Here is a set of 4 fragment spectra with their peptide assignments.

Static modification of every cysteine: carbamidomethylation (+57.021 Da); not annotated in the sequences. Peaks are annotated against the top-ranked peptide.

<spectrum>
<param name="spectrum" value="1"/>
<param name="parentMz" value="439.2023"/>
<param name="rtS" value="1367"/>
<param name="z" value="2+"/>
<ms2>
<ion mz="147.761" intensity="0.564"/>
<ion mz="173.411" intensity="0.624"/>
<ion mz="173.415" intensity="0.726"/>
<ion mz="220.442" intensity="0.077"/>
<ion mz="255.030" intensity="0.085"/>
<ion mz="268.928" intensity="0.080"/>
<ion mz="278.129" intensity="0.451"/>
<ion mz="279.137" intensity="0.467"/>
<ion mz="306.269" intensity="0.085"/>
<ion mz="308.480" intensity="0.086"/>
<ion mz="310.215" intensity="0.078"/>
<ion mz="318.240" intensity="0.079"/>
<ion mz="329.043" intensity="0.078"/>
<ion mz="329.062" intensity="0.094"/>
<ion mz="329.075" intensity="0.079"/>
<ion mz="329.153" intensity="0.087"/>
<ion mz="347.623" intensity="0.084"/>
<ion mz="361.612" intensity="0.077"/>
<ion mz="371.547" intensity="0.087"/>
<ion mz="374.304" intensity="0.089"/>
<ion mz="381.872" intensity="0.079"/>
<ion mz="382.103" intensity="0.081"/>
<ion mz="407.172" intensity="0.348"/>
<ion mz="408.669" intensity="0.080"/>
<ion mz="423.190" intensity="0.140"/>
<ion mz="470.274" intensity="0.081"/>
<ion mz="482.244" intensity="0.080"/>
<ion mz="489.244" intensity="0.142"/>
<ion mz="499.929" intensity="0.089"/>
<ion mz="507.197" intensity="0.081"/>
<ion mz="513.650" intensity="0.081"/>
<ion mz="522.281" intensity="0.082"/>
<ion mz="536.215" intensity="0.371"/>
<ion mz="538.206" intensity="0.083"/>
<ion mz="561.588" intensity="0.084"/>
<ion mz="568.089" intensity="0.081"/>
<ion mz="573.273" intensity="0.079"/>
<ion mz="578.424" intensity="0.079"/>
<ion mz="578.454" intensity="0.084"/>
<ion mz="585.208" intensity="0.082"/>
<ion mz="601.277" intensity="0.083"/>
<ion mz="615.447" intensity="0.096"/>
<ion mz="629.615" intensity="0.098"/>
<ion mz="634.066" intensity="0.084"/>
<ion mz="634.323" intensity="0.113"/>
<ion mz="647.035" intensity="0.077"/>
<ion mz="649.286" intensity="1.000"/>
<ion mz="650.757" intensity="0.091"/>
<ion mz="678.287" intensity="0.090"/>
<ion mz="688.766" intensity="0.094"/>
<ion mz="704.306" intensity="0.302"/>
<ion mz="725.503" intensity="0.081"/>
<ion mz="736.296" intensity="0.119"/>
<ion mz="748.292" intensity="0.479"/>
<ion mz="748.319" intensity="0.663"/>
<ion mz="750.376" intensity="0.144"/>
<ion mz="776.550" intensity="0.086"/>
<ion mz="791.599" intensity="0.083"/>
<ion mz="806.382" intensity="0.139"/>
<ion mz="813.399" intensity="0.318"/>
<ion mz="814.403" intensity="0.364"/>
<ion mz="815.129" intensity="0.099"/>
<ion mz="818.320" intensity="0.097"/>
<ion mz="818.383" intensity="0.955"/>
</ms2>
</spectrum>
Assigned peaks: z2 (278.129); z2+H (279.137); z3 (407.172); y3 (423.190); z4 (536.215); c5 (601.277); y5 (649.286); z6 (748.292); c6 (748.319)
Top hit: LDPEEM[Oxidation]K, probability 0.99

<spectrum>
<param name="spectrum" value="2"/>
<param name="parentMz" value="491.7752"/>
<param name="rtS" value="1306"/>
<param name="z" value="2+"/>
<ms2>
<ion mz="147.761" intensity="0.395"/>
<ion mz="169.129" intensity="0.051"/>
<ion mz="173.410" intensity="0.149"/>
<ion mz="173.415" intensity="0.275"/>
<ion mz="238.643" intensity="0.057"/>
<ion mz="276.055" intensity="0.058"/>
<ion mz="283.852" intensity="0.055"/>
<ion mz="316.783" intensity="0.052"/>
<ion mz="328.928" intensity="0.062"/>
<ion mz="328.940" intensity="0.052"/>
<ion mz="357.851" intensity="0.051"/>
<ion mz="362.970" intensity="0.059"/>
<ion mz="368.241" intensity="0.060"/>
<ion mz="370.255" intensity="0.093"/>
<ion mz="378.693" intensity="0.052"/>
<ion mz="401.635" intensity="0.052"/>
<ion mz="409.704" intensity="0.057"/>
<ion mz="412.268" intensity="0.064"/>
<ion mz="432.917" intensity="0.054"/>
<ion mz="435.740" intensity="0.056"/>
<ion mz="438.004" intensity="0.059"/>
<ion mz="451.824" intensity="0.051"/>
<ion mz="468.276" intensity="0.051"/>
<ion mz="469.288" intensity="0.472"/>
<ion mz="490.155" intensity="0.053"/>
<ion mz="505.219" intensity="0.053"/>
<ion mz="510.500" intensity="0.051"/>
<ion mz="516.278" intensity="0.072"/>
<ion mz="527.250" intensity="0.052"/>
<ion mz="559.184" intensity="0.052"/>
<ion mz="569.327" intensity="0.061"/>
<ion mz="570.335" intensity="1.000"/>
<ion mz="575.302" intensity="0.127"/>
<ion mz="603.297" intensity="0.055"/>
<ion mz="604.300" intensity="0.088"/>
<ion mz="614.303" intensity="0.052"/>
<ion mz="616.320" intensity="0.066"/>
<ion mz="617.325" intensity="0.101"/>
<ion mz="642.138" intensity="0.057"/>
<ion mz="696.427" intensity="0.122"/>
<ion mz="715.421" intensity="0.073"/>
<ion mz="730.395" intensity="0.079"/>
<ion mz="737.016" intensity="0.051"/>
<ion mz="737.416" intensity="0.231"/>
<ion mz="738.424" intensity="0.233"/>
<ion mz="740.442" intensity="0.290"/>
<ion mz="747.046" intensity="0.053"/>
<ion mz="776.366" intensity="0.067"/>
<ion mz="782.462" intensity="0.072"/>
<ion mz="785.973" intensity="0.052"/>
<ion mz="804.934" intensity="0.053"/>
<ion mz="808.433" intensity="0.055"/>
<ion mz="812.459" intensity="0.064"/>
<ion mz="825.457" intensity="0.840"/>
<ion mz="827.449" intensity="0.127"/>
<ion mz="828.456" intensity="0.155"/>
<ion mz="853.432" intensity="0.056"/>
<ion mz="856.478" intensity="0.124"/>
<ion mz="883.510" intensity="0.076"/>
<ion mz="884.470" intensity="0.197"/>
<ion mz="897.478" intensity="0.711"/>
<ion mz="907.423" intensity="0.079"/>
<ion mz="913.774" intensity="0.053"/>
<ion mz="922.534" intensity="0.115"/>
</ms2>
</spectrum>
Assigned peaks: c3 (368.241); c4-H (468.276); c4 (469.288); z5+H (516.278); c5-H (569.327); c5 (570.335); z6 (616.320); z6+H (617.325); c7-H (737.416); c7 (738.424); c8 (825.457)
Top hit: RPPTTAPSR, probability 0.99

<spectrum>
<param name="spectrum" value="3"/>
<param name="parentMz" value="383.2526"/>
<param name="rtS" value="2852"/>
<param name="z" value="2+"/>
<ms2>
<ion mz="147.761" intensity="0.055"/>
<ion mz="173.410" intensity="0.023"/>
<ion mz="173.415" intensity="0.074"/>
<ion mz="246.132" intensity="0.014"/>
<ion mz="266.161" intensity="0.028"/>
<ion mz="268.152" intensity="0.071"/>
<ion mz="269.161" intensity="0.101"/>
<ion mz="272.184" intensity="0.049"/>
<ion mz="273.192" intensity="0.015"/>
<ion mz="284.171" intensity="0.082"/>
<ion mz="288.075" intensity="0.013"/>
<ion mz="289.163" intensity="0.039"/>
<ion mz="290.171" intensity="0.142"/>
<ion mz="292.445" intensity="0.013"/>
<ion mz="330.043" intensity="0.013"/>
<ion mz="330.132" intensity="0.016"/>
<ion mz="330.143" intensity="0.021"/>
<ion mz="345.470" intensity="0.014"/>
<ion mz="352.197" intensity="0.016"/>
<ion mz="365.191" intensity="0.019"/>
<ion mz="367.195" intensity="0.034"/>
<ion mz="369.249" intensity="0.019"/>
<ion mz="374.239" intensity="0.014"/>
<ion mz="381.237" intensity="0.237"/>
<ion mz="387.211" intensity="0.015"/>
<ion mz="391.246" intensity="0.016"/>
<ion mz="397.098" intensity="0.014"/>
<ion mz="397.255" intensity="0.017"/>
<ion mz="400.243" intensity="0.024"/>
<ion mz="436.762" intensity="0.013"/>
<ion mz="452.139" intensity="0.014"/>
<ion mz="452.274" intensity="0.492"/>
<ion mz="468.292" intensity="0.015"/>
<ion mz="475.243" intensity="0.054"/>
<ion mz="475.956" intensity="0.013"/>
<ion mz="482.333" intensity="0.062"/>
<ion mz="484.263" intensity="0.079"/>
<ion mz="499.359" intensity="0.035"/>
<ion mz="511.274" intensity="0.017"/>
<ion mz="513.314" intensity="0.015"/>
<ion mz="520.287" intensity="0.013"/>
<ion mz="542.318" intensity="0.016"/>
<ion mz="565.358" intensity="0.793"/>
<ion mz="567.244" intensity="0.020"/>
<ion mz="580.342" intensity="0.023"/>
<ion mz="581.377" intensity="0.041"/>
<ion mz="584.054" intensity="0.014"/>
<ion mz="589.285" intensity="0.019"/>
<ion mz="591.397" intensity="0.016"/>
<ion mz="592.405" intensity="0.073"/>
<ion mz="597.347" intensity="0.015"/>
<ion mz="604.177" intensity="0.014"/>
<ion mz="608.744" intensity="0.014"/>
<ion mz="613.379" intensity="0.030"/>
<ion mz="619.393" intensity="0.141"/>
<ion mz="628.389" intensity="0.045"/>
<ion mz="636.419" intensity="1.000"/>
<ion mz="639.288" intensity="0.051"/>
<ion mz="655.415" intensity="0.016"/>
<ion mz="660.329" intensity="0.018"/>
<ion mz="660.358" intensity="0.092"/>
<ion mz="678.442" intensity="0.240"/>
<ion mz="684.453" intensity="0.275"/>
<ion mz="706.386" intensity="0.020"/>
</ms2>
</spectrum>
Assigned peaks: z2 (268.152); z2+H (269.161); y2 (284.171); z4 (452.274); y4 (468.292); c5 (499.359); z5 (565.358); y5 (581.377); c6 (636.419); z6 (678.442)
Top hit: ALLLAHK, probability 0.90; else ALLALHK, probability 0.10
These differ by one swap of neighbours.

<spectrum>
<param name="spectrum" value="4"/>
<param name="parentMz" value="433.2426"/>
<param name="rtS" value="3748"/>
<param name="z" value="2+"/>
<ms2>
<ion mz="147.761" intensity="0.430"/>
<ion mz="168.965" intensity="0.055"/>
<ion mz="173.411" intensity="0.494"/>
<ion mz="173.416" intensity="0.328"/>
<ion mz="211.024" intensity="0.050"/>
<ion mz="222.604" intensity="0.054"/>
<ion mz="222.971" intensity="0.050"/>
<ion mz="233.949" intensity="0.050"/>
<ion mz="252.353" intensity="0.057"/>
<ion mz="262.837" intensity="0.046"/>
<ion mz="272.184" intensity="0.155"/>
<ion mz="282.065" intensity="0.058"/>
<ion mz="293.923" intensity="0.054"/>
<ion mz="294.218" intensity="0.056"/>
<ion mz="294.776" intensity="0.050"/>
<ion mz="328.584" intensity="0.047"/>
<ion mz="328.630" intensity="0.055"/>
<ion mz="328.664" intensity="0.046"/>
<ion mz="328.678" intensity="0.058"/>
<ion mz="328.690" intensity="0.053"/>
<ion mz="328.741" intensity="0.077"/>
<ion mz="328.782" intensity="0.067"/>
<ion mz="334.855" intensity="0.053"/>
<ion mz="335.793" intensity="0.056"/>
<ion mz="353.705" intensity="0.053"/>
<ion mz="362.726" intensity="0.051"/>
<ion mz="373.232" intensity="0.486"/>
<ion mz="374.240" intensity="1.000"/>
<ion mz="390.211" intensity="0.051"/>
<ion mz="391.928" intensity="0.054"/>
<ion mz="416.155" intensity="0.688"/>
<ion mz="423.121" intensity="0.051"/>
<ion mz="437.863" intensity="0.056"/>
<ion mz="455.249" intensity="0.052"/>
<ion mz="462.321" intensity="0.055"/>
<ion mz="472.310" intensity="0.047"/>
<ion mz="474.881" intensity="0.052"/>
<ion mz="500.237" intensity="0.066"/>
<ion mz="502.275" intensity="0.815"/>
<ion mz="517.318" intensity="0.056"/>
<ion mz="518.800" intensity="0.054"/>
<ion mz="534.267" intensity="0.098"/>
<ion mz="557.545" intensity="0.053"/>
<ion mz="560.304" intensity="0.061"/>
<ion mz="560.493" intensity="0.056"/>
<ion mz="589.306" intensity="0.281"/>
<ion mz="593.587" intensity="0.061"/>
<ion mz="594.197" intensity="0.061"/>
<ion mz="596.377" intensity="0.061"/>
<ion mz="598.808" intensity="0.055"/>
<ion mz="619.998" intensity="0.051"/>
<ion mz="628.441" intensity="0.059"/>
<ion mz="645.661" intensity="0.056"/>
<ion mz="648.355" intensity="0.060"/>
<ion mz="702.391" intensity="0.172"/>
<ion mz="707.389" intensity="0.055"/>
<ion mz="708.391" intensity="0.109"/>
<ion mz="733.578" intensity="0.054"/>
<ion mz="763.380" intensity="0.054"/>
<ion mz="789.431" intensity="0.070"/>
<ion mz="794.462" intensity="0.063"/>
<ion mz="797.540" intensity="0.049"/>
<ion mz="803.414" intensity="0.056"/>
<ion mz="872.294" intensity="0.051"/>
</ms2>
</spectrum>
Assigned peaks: z2 (272.184); z3 (373.232); z3+H (374.240); z4 (502.275); z5 (589.306); z6 (702.391); c6-H (707.389); c6 (708.391)
Top hit: FISETLR, probability 0.99

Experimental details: Derived from Homo sapiens. The study probes the ovarian cancer O-glycoproteome for Tn-carrying glycopeptides that bind the dendritic cell lectin MGL, using lectin weak affinity chromatography with MGL or VVA on glycoengineered ovarian cancer cells (COSMC knockout SimpleCells) and tumor tissues. These runs are VVA-enriched glycopeptides from total cell lysate or secretome of two ovarian cancer cell lines. The proteins had been digested by trypsin. Acquisition: ETD on Orbitrap Fusion.